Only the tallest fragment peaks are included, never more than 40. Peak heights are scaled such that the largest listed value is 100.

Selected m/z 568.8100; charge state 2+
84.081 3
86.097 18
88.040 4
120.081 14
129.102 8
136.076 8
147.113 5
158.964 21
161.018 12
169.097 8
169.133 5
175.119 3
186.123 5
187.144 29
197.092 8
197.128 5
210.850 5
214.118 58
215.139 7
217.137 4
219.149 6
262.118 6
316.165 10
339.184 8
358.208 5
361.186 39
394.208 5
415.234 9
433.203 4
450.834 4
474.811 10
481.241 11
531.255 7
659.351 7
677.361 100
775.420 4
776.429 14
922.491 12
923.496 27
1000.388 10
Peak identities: 84.081 is K-NH3 immonium, 120.081 is F immonium, 129.102 is y1-H2O+, 147.113 is y1+, 169.133 is internal VP-CO, 186.123 is a2+, 197.092 is b2-NH3+, 197.128 is internal VP, 214.118 is b2+, 262.118 is internal NF, 339.184 is y6++, 361.186 is b3+, 394.208 is y3+, 481.241 is y4+, 531.255 is internal PVSGW[Trp->Kynurenin], 659.351 is y6-H2O+, 677.361 is y6+, 776.429 is y7+, 923.496 is y8+
Top hit: VNFVPVSGW[Trp->Kynurenin]K, probability 0.85
Molecular formula: C54H81N13O14 | Share of listed intensity explained: 63% | Bond coverage: 6 of 9 | Stretches of unproven order: V1-N2, P5-V6, G8-W9

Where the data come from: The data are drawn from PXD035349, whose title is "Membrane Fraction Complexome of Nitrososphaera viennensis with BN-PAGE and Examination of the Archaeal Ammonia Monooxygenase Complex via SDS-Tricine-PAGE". The sample is from Nitrososphaera viennensis EN76. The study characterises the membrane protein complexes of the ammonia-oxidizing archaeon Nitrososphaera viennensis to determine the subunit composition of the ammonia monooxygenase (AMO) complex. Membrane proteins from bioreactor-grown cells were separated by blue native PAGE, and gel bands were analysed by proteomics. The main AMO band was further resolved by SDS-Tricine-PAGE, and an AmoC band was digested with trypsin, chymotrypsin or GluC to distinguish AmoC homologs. Sample conditions: strain: EN76; material: membrane fraction; medium: freshwater medium with ammonium chloride and pyruvate; setting: continuous bioreactor culture; extract: n-dodecyl-beta-D-maltoside solubilised membrane proteins, gel bands. The proteins underwent trypsin digestion. Note that the instrument was Q Exactive HF. The software merged each recognised isotope cluster into one peak at charge 1.